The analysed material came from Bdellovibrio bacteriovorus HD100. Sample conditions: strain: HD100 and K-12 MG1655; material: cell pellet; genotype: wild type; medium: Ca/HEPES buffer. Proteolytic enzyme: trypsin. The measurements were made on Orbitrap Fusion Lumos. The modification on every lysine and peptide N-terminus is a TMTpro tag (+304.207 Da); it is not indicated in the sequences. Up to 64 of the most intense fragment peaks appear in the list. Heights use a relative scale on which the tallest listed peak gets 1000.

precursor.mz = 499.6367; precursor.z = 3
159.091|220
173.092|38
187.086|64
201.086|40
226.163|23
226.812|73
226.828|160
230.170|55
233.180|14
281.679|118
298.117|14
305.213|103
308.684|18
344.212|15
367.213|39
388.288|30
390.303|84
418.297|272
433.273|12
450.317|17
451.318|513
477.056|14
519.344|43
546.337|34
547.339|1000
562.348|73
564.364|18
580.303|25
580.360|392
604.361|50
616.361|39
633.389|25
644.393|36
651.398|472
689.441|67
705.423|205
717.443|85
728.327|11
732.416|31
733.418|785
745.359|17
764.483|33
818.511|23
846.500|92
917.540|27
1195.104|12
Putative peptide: IEWLAEK
Conf.: 50%
Alternative assignments: LEWLAEK [50%]
Mass alone cannot separate the I and L versions.
Observed mass: 1495.888 Da
Marked peaks for the first candidate:
- y1, 451.318
- y1²⁺, 226.163
- y2, 580.360
- y3, 651.398
- y4, 764.483
- b1, 418.297
- b2, 547.339
- b3, 733.418
- b4, 846.500
- b5, 917.540
- y2-H2O, 562.348
- y2-H2O²⁺, 281.679
- y3-H2O, 633.389
- a1, 390.303
- a2, 519.344
- a3, 705.423
- a4, 818.511
- internal-AE-CO, 173.092
- internal-AE, 201.086
- immonium W, 159.091
- whole tag, 305.213